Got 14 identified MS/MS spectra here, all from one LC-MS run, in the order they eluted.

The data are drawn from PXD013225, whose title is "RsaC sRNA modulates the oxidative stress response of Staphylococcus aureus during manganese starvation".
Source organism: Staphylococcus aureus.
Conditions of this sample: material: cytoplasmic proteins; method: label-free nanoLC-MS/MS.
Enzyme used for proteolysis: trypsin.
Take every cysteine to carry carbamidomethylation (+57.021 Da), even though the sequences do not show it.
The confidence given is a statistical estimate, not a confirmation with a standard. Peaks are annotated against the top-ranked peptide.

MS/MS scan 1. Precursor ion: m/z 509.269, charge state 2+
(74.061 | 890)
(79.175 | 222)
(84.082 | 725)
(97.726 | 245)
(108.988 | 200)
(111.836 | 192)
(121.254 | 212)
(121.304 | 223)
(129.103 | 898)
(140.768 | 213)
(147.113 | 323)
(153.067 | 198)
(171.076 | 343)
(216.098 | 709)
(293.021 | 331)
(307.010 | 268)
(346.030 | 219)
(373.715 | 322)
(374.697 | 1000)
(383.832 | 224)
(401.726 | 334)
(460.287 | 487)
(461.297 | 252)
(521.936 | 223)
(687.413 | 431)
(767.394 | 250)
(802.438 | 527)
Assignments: a1 at 74.061, immonium K-NH3 at 84.082, y1-H2O at 129.103, y1 at 147.113, b2 at 216.098, y7^2 at 401.726, y4 at 460.287, y6 at 687.413, y7 at 802.438
Leading candidate: TNDNLGQKK
Reliability: 99%

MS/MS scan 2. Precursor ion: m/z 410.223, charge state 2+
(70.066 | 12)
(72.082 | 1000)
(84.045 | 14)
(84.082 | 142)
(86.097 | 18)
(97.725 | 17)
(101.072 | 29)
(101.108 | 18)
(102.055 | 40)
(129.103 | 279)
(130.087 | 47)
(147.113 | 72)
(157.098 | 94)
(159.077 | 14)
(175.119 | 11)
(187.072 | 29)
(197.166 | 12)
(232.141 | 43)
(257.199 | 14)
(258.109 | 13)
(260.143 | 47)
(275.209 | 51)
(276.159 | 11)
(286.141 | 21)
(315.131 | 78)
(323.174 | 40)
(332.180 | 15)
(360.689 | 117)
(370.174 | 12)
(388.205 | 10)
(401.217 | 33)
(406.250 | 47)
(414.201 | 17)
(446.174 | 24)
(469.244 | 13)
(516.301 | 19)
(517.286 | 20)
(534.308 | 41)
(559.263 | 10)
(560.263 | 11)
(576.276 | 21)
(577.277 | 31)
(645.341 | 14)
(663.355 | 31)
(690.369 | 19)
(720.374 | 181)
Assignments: immonium V at 72.082, immonium E-H2O at 84.045, immonium K-NH3 at 84.082, immonium Q at 101.072, immonium K at 101.108, immonium E at 102.055, a2 at 129.103, y1-NH3 at 130.087, y1 at 147.113, b2 at 157.098, internal GE-CO at 159.077, internal GE at 187.072, y2-H2O at 257.199, internal EQ at 258.109, internal MK at 260.143, y2 at 275.209, b3 at 286.141, internal GEQ at 315.131, y5-H2O^2 at 323.174, y5^2 at 332.180, y6^2 at 360.689, internal QMK at 388.205, p-H2O^2 at 401.217, y3 at 406.250, b4 at 414.201, internal GEQM at 446.174, y4-H2O at 516.301, y4-NH3 at 517.286, y4 at 534.308, y5-H2O at 645.341, y5 at 663.355, y6 at 720.374
Leading candidate: VGEQMKK
Reliability: 99%

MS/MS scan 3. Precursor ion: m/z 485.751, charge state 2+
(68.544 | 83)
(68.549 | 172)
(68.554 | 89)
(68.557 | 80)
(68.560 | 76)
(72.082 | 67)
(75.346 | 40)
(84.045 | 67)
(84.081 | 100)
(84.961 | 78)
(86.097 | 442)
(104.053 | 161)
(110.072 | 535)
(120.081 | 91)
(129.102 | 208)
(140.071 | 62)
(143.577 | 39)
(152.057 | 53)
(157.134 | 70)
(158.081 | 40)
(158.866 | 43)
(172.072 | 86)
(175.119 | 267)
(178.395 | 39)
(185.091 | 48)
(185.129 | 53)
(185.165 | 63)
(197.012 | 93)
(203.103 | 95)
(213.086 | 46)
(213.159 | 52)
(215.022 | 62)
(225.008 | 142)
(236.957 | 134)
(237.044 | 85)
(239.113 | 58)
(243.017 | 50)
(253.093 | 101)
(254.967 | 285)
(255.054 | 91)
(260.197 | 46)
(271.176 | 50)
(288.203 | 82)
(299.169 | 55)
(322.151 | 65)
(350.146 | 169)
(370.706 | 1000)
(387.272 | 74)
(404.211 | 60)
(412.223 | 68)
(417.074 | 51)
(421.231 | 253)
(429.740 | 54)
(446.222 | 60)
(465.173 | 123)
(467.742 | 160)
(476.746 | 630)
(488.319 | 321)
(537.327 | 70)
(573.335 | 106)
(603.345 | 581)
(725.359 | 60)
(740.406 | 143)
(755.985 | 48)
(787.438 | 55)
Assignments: immonium V at 72.082, immonium E-H2O at 84.045, immonium L/I at 86.097, immonium H at 110.072, y1 at 175.119, internal VI-CO at 185.165, a2 at 203.103, b2-H2O at 213.086, internal VI at 213.159, internal TH at 239.113, internal HD at 253.093, y2-NH3 at 271.176, y2 at 288.203, b3-H2O at 350.146, y6^2 at 370.706, y3 at 387.272, y7-H2O^2 at 412.223, y7^2 at 421.231, b4-H2O at 465.173, p-H2O^2 at 476.746, y4 at 488.319, y5 at 603.345, y6 at 740.406
Leading candidate: ETHDTVIR
Reliability: 99%

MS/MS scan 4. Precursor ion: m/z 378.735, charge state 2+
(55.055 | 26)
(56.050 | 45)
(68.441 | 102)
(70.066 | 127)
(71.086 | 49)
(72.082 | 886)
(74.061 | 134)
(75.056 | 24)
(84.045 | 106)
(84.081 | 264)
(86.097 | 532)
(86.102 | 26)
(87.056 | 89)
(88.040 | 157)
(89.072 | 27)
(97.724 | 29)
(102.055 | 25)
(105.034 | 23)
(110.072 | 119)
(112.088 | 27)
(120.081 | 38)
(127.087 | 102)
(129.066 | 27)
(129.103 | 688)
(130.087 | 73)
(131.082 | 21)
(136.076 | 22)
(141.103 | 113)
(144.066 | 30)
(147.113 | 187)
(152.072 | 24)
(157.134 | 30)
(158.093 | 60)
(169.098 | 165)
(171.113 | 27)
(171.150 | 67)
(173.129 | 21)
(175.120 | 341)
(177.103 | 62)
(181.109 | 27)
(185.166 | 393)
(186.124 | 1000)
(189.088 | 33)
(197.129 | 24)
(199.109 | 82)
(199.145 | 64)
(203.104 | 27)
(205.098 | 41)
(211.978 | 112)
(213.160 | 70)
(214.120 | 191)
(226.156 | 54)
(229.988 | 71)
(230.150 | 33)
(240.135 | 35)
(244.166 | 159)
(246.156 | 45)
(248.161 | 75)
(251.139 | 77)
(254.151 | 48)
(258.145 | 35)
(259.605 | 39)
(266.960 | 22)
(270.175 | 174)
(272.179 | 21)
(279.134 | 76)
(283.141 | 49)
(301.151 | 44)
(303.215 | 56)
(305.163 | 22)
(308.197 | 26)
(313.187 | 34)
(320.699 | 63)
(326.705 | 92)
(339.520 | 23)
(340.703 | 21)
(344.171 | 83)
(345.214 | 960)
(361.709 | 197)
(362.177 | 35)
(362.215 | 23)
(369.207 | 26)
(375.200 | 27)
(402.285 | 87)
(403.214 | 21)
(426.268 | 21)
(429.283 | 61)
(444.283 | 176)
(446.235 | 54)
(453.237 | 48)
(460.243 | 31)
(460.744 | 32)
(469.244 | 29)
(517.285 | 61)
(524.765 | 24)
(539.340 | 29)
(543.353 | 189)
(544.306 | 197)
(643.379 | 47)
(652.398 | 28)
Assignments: immonium P at 70.066, immonium V at 72.082, immonium T at 74.061, immonium K-NH3 at 84.081, a1 at 87.056, y1-H2O at 129.103, y1-NH3 at 130.087, y1 at 147.113, a2 at 186.124, b2 at 214.120, y2-H2O at 230.150, y2 at 248.161, y5^2 at 272.179, b3 at 313.187, y3 at 345.214, y4-H2O at 426.268, y4 at 444.283, y5 at 543.353
Leading candidate: NVVVPTK
Reliability: 99%

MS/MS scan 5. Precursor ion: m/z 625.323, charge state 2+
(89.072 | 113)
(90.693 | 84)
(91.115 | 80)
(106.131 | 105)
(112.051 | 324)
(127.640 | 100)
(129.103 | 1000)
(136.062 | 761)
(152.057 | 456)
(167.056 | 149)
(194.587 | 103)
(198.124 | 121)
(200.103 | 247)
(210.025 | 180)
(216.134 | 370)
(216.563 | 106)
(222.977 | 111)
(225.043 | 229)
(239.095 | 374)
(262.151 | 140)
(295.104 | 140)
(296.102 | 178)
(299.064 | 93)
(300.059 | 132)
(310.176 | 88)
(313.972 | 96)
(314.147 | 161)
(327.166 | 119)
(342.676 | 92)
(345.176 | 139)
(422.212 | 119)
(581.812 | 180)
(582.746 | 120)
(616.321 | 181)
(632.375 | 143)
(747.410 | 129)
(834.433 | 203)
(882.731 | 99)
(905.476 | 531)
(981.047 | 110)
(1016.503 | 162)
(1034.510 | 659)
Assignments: b2-H2O at 198.124, b2 at 216.134, y2 at 262.151, b3-H2O at 327.166, b3 at 345.176, y10^2 at 581.812, p-H2O^2 at 616.321, y5 at 632.375, y6 at 747.410, y7 at 834.433, y8 at 905.476, y9-H2O at 1016.503, y9 at 1034.510
Leading candidate: SKEASDEIKSR
Reliability: 99%

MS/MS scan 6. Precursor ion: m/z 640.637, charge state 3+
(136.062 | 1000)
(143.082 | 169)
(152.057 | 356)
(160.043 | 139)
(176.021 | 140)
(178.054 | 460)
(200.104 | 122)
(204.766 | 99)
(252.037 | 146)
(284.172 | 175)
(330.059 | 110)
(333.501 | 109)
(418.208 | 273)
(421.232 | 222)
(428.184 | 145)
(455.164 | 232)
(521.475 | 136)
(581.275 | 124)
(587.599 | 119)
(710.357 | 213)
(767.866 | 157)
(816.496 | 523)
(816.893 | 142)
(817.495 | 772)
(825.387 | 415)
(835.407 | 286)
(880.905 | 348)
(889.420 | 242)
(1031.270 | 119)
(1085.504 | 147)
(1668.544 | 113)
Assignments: b2 at 143.082, internal AGA at 200.104, y2 at 284.172, y7^2 at 418.208, y3 at 421.232, y13^2 at 710.357, y14^2 at 767.866, y15^2 at 825.387, y7 at 835.407, y16-NH3^2 at 880.905, y16^2 at 889.420, b11 at 1085.504
Leading candidate: AAQDDTQRAGAPTTDHHK
Reliability: 90%

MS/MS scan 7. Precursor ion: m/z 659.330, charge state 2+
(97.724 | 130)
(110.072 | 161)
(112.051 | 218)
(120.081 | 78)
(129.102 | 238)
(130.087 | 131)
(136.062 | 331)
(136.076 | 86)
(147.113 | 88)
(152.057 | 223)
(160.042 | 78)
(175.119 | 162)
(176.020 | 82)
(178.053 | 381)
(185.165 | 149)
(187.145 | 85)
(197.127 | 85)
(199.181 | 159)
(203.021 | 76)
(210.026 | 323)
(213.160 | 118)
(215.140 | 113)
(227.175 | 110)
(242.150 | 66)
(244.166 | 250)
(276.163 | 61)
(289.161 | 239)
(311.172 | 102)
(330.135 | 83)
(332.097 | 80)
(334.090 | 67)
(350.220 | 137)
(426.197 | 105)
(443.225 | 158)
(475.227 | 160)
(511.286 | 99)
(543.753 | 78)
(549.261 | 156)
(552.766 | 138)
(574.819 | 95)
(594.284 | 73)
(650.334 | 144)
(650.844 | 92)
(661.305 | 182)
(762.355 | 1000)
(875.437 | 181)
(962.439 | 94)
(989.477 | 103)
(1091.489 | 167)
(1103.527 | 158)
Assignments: y1 at 175.119, a2 at 187.145, b2-H2O at 197.127, b2 at 215.140, y2 at 289.161, b3-H2O at 311.172, b4-NH3 at 426.197, b4 at 443.225, y4 at 475.227, y9-NH3^2 at 543.753, p-H2O^2 at 650.334, y5 at 661.305, y6 at 762.355, y7 at 875.437, y8 at 989.477, y9 at 1103.527
Leading candidate: LTNNITWADNR
Reliability: 99%

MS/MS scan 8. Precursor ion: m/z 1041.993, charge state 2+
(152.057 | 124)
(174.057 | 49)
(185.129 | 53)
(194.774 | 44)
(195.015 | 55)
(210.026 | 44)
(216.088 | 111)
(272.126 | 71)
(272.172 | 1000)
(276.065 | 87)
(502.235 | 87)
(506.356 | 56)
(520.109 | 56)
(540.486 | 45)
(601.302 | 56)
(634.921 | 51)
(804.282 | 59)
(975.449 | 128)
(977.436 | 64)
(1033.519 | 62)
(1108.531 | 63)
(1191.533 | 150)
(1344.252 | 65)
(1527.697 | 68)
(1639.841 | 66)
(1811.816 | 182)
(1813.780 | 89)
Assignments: y2 at 272.172, internal CD at 276.065, b4 at 502.235, b5 at 601.302, y9 at 975.449, b9 at 1108.531, y11 at 1191.533, b16 at 1811.816
Leading candidate: LICDVYKTDGTPFEGDPR
Reliability: 90%

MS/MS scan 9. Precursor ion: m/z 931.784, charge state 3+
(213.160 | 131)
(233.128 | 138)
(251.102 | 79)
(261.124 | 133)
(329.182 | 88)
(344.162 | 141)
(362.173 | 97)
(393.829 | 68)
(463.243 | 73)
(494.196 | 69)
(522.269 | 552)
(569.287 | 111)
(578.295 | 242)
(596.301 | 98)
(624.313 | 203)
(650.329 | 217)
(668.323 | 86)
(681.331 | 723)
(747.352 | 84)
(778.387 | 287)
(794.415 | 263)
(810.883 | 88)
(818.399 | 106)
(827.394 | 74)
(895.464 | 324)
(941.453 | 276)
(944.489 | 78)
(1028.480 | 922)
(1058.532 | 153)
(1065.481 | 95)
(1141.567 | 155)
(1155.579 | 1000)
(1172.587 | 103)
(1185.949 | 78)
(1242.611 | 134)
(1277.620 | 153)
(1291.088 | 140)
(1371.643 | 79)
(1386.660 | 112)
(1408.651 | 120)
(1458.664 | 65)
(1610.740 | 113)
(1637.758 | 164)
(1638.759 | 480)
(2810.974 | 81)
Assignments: internal YS at 251.102, b4 at 329.182, y4 at 522.269, b12-NH3^2 at 578.295, b7-NH3 at 596.301, y5 at 650.329, b13^2 at 668.323, y6 at 778.387, y7 at 941.453, y8 at 1028.480, b11 at 1058.532, y9 at 1141.567, b12-NH3 at 1155.579, b12 at 1172.587, y10 at 1242.611, y11 at 1371.643, y12 at 1458.664
Leading candidate: GGLTGNITKESNYSETISYQQPSYR
Reliability: 99%

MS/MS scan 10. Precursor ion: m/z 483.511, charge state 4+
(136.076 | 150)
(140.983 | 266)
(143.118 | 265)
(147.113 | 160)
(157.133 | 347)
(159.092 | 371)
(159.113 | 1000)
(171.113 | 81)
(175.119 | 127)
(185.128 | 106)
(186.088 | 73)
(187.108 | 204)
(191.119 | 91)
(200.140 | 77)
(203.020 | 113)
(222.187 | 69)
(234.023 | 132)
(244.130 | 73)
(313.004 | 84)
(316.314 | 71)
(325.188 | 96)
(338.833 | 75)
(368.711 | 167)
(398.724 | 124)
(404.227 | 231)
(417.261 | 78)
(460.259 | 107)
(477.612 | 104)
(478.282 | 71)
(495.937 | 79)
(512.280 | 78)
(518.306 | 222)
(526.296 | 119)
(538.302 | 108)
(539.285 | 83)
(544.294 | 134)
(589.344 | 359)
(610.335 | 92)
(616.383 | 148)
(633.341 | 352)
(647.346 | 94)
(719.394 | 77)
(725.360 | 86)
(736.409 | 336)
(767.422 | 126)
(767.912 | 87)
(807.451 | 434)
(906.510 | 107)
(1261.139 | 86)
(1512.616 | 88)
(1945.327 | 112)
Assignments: internal VA-CO at 143.118, immonium W at 159.092, a2 at 159.113, internal VA at 171.113, y1 at 175.119, b2 at 187.108, internal KD at 244.130, y6^2 at 368.711, y7^2 at 404.227, y3 at 417.261, y4 at 518.306, internal PPKDT at 539.285, y14^3 at 544.294, y5 at 589.344, y6-NH3 at 719.394, internal PPKDTW at 725.360, y6 at 736.409, y13^2 at 767.422, y7 at 807.451, y8 at 906.510
Leading candidate: SVNPPKDTWVAFATNKR
Reliability: 99%

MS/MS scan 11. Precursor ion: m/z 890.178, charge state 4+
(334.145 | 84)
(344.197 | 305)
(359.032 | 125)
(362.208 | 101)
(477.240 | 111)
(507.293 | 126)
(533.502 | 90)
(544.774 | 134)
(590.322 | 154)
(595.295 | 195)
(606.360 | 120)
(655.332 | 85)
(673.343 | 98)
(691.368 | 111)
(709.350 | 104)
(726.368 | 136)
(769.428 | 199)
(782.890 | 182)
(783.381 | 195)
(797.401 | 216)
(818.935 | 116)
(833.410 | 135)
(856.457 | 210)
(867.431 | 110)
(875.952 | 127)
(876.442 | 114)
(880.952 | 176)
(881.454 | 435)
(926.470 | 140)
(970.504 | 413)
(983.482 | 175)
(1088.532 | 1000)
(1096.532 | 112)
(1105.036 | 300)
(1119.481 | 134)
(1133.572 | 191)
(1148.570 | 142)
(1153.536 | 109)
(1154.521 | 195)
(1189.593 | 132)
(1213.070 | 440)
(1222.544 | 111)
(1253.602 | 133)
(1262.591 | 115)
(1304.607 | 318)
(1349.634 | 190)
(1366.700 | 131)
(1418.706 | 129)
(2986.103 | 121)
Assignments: y8-NH3^2 at 477.240, y4 at 507.293, y5 at 606.360, b7 at 769.428, y7 at 856.457, b15-NH3^2 at 867.431, b15^2 at 875.952, b16^2 at 926.470, y8 at 970.504, b17^2 at 983.482, b19-NH3^2 at 1096.532, b19^2 at 1105.036, y9 at 1133.572, b20^2 at 1148.570, b21^2 at 1213.070, y10 at 1262.591, y11 at 1349.634
Leading candidate: ANLVNRTPEERQNIDTNQDSEYNSYVNFVK
Reliability: 90%

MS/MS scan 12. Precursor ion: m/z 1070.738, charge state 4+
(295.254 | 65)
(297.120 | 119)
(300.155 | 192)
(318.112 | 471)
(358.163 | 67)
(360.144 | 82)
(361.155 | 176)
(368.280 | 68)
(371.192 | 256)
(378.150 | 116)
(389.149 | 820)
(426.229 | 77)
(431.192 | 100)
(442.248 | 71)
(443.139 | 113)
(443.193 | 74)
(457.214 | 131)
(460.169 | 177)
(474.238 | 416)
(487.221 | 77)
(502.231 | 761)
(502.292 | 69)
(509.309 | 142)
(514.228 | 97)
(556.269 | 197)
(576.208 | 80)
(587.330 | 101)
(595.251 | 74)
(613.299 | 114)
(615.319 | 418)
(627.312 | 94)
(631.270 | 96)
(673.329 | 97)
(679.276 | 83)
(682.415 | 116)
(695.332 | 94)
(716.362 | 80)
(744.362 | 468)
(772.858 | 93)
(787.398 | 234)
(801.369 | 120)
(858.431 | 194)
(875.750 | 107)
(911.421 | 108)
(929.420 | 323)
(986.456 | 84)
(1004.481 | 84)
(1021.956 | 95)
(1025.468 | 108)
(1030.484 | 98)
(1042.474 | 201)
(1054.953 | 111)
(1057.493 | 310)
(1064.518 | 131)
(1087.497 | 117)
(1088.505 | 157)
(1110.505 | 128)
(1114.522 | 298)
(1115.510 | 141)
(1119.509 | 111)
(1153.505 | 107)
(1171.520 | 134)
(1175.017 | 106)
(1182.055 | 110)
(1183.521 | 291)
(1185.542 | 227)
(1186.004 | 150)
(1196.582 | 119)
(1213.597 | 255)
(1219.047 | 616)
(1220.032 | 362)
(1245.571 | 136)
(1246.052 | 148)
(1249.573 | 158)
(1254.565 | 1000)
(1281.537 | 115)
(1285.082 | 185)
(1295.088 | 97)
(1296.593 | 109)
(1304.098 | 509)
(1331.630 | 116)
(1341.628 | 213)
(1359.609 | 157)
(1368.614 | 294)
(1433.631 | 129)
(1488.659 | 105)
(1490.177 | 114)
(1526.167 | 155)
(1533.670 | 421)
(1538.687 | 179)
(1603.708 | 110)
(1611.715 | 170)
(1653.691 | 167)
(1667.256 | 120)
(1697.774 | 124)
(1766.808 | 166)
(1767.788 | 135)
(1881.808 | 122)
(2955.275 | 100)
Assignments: internal DAI at 300.155, b3 at 318.112, internal EEV at 358.163, y3-H2O at 360.144, a4 at 361.155, internal ADAI at 371.192, y3 at 378.150, b4 at 389.149, internal SNEE at 460.169, a5 at 474.238, b5 at 502.231, b6 at 615.319, y6 at 679.276, a7 at 716.362, b7 at 744.362, b8 at 801.369, b9-H2O at 911.421, y18^2 at 1054.953, b10 at 1057.493, y19-NH3^2 at 1110.505, b11 at 1114.522, y20-NH3^2 at 1175.017, y20^2 at 1183.521, b12-NH3 at 1196.582, b12 at 1213.597, y21^2 at 1219.047, y22-H2O^2 at 1245.571, y22-NH3^2 at 1246.052, y22^2 at 1254.565, y11 at 1281.537, y23-H2O^2 at 1295.088, y23^2 at 1304.098, y37^3 at 1359.609, y24^2 at 1368.614, y26^2 at 1490.177, y27^2 at 1533.670, y13 at 1538.687, y29^2 at 1611.715, y14 at 1653.691, y30-NH3^2 at 1667.256, y15 at 1766.808, y16 at 1881.808
Leading candidate: MADAILEGQQGVSNEEVAAEQNIDLDEKEKSEETEATEE picked at isotope +1
Reliability: 90%

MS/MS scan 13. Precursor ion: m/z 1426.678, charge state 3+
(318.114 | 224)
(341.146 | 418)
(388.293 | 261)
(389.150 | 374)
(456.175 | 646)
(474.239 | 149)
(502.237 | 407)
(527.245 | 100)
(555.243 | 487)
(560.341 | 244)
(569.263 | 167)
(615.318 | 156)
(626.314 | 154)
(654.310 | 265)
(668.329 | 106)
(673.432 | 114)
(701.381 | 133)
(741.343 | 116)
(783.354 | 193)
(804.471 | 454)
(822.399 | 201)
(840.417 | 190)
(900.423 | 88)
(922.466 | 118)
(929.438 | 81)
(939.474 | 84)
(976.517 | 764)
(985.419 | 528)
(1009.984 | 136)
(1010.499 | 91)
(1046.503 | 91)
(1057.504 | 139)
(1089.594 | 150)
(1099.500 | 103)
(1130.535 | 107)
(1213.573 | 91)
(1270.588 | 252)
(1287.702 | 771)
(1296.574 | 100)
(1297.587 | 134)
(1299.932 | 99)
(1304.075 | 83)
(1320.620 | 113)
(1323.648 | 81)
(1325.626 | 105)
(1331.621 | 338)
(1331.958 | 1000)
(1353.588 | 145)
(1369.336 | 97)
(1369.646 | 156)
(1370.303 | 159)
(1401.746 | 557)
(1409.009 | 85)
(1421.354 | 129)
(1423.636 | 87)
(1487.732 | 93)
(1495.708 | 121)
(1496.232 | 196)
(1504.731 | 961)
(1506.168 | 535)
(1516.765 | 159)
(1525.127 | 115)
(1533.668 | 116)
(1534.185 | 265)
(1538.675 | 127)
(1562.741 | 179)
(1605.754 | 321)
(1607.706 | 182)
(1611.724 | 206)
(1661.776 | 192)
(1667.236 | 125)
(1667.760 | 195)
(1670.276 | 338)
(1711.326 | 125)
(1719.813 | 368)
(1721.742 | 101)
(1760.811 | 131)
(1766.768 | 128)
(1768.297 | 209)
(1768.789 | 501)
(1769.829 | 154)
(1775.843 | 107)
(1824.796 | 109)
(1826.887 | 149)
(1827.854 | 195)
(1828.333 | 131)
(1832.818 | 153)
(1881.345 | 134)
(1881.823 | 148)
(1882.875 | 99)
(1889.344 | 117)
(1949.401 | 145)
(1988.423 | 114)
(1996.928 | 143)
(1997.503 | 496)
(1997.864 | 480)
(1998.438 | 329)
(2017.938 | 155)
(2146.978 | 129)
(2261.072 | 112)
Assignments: internal PNE at 341.146, y3 at 388.293, internal PNED at 456.175, internal PNEDV at 555.243, y5 at 560.341, b6 at 626.314, internal PNEDVV at 654.310, y6 at 673.432, y13^2 at 701.381, b7 at 741.343, y7 at 804.471, b8-H2O at 822.399, b8 at 840.417, b9-NH3 at 922.466, b9 at 939.474, y9 at 976.517, b19^2 at 1009.984, b20-H2O^2 at 1057.504, y10 at 1089.594, y20^2 at 1130.535, b12 at 1270.588, y12 at 1287.702, y36^3 at 1331.621, y36^3 isotope at 1331.958, y13 at 1401.746, y27-H2O^2 at 1495.708, y27-NH3^2 at 1496.232, y27^2 at 1504.731, y14 at 1516.765, b15-NH3 at 1538.675, y29^2 at 1605.754, y30-NH3^2 at 1661.776, y30^2 at 1670.276, y31-NH3^2 at 1711.326, y31^2 at 1719.813, y32-NH3^2 at 1760.811, y33^2 at 1826.887, y34-NH3^2 at 1882.875, y36-NH3^2 at 1988.423, y36^2 at 1996.928, y18 at 2017.938, y19 at 2146.978, b21 at 2261.072
Leading candidate: ATLPNEDVVESDPSTTKAYLENEEEDNPTIGDMIGDKLK
Reliability: 99%

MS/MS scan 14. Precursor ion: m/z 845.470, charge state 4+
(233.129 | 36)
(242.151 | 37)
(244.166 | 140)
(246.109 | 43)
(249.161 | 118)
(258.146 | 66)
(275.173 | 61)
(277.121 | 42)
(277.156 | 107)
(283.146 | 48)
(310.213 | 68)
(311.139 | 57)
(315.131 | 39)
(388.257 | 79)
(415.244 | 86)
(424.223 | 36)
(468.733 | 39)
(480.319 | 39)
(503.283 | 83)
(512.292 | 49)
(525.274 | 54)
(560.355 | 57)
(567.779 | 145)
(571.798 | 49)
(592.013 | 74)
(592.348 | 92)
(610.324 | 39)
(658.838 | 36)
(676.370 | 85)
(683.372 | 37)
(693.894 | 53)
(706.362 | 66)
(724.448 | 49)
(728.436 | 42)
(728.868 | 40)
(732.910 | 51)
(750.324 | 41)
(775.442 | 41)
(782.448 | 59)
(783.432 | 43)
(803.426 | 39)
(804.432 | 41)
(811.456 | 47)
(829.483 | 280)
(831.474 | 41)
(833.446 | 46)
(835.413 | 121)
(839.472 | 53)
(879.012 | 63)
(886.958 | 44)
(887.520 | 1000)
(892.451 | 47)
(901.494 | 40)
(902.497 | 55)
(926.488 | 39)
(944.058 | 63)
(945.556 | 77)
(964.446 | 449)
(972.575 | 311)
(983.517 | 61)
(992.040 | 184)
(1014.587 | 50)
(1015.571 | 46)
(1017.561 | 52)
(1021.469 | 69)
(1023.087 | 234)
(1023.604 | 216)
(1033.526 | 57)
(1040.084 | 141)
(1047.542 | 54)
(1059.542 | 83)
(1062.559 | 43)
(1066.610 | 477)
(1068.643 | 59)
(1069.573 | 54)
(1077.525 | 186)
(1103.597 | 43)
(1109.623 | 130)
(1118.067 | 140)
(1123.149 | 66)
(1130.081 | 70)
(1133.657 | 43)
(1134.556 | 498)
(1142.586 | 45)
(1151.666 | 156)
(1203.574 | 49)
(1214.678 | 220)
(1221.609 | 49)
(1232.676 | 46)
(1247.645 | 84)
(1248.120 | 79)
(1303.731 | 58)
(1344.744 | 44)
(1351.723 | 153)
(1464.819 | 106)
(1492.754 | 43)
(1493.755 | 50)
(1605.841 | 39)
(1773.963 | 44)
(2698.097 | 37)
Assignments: internal IQ at 242.151, internal STG at 246.109, y2-NH3 at 258.146, y2 at 275.173, internal PLV at 310.213, y3 at 388.257, y7^2 at 415.244, y4 at 503.283, internal PLVLH at 560.355, b10^2 at 567.779, y17^3 at 592.013, y17^3 isotope at 592.348, b12-H2O^2 at 658.838, y13^2 at 676.370, internal PTKDIQ at 683.372, b6 at 706.362, y14^2 at 732.910, y15^2 at 782.448, b15^2 at 803.426, y7 at 829.483, b7 at 835.413, y17-NH3^2 at 879.012, y17^2 at 887.520, y18^2 at 944.058, b8 at 964.446, y19^2 at 972.575, y20-NH3^2 at 1014.587, y20^2 at 1023.087, y21^2 at 1066.610, b9 at 1077.525, y22^2 at 1123.149, b10 at 1134.556, y23^2 at 1151.666, y12 at 1214.678, b11 at 1247.645, y13 at 1351.723, y14 at 1464.819, b14 at 1492.754, b14 isotope at 1493.755, b15 at 1605.841
Leading candidate: LGFKEMEEIGLSTGLPLVLHGGTGIPTKDIQK
Reliability: 90%